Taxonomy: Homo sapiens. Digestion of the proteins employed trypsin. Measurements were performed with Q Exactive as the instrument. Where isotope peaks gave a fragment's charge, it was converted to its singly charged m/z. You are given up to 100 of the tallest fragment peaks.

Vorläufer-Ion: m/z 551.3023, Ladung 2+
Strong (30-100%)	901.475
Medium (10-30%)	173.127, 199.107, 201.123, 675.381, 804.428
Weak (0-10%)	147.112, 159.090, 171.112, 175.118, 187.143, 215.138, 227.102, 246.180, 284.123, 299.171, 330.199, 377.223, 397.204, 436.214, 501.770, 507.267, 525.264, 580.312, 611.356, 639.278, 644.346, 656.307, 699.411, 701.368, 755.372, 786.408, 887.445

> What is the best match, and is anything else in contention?
VTPEGLQMVK
Est. probability: 0.99

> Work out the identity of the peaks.
y1 = 147.112 | y2 = 246.180 | y3 = 377.223 | y6 = 675.381 | y7 = 804.428 | y8 = 901.475 | y9++ = 501.770 | b2 = 201.123 | y7-H2O = 786.408 | a2 = 173.127 | internal-GL = 171.112 | internal-TP = 199.107 | internal-PE = 227.102 | internal-PEG = 284.123 | internal-GLQ = 299.171 | internal-PEGL = 397.204 | internal-PEGLQ = 525.264 | internal-PEGLQM = 656.307

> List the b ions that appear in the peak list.
b2.

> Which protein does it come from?
Bifunctional phosphoribosylaminoimidazole carboxylase/phosphoribosylaminoimidazole succinocarboxamide synthetase (PAICS, P22234), residues 237 to 246.

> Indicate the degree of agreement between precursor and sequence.
The expected m/z is 551.3023, making the error +0.1 ppm.